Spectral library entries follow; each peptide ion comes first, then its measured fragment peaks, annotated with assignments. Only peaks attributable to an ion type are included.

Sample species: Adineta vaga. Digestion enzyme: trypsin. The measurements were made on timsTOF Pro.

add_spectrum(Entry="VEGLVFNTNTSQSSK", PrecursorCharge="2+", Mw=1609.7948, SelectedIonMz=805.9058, peaks=[(229.116, 3, "b2"), (286.139, 23, "b3"), (300.155, 7, "internal-EGL"), (321.178, 6, "y3"), (371.231, 38, "a4"), (381.207, 3, "b4-H2O"), (399.226, 47, "b4"), (449.236, 3, "y4"), (470.299, 14, "a5"), (498.294, 22, "b5"), (536.268, 14, "y5"), (557.268, 3, "y10^2+"), (617.367, 6, "a6"), (637.313, 13, "y6"), (645.361, 12, "b6"), (683.349, 4, "y13-NH3^2+"), (751.360, 20, "y7"), (759.407, 4, "b7"), (797.396, 22, "precursor-NH3^2+"), (834.398, 4, "y8-H2O"), (852.410, 33, "y8"), (860.453, 4, "b8"), (948.446, 5, "y9-H2O"), (949.423, 5, "y9-NH3"), (966.450, 52, "y9"), (1095.513, 3, "y10-H2O"), (1096.497, 10, "y10-NH3"), (1113.518, 100, "y10"), (1212.585, 47, "y11"), (1307.643, 3, "y12-H2O"), (1382.688, 15, "y13"), (1464.677, 4, "b14"), (1511.728, 9, "y14")])
Est. probability: 0.99